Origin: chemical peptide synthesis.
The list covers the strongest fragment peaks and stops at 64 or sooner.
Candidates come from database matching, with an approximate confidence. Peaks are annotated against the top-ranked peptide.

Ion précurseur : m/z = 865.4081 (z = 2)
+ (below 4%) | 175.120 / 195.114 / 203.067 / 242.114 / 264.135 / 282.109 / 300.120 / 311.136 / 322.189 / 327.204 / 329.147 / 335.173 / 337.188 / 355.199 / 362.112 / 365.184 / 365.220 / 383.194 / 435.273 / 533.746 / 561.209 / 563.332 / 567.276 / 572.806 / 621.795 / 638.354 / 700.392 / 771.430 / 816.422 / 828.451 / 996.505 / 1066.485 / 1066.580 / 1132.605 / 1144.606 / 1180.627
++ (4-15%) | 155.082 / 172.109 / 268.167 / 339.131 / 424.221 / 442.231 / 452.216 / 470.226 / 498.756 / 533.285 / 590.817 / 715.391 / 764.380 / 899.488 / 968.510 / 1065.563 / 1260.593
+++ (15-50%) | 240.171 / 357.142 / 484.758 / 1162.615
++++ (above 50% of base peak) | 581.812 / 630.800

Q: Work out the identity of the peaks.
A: 175.120 is y1 | 322.189 is y2 | 435.273 is y3 | 563.332 is y4 | 700.392 is y5 | 771.430 is y6 | 828.451 is y7 | 899.488 is y8 | 1066.485 is y9 | 533.746 is y9++ | 1260.593 is y11 | 630.800 is y11++ | 764.380 is y14++ | 203.067 is b2 | 300.120 is b3 | 357.142 is b4 | 470.226 is b5 | 567.276 is b6 | 968.510 is y9-H3PO4 | 484.758 is y9-H3PO4++ | 1065.563 is y10-H3PO4 | 533.285 is y10-H3PO4++ | 1162.615 is y11-H3PO4 | 581.812 is y11-H3PO4++ | 621.795 is y11-H2O++ | 638.354 is y12-H3PO4++ | 715.391 is y14-H3PO4++ | 282.109 is b3-H2O | 339.131 is b4-H2O | 452.216 is b5-H2O | 329.147 is a4 | 442.231 is a5 | 816.422 is prec-H3PO4++ | 155.082 is int PG | 195.114 is int PP | 242.114 is int SPG | 268.167 is int PGI | 355.199 is int SPGI | 362.112 is int PPS[Phospho] | 365.220 is int PGIP | 561.209 is int PPS[Phospho]AGA | 1066.580 is y10-H3PO4 M+1

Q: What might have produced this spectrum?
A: DSPGIPPS[Phospho]AGAHQLFR, firm

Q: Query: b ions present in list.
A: b2, b3, b4, b5 and b6.

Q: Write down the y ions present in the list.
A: y1, y2, y3, y4, y5, y6, y7, y8, y9, y11 and y14.

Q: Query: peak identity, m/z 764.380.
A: m/z 764.380 = y14++; the last 14 residues (PGIPPSAGAHQLFR), charge 2+.

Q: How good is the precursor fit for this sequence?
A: Calc. m/z 865.4065, error +1.8 ppm.